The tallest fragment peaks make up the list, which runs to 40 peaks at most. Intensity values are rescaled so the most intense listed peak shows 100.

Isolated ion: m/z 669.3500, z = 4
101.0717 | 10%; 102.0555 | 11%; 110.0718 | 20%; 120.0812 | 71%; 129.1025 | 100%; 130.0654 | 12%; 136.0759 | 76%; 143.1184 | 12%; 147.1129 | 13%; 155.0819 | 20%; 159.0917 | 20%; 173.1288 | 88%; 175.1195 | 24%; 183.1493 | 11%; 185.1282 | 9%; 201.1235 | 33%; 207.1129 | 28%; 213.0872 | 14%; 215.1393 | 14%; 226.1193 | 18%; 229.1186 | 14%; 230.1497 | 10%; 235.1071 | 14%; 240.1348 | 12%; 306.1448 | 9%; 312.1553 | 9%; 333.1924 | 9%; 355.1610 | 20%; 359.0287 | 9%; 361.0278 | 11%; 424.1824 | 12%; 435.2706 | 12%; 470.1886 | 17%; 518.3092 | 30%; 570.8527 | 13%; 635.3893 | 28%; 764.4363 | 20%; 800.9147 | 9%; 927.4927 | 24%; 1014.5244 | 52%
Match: SLPGAEDYIKDLETKSYESLFIR
Match confidence: good, 90%
Precursor mass error: +6.4 ppm; Share of listed intensity explained: 58%; Cleavages seen: 8 of 22; Precursor neutral mass: 2673.371 Da; Order not fixed by the main ion series: S1-L2, P3-K10, D11-K15, S19-L20, F21-I22
Peak assignments: 102.06 = E immonium, 120.08 = F immonium, 136.08 = Y immonium, 155.08 = int PG, 173.13 = a2, 175.12 = y1, 201.12 = b2, 226.12 = int PGA, 229.12 = int DL, 230.15 = int TK, 355.16 = int PGAE, 435.27 = y3, 470.19 = int PGAED, 635.39 = y5, 764.44 = y6, 800.91 = y13++, 927.49 = y7, 1014.52 = y8

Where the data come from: The sample is from Homo sapiens. Digestion was done with trypsin. Peptides were fragmented with HCD.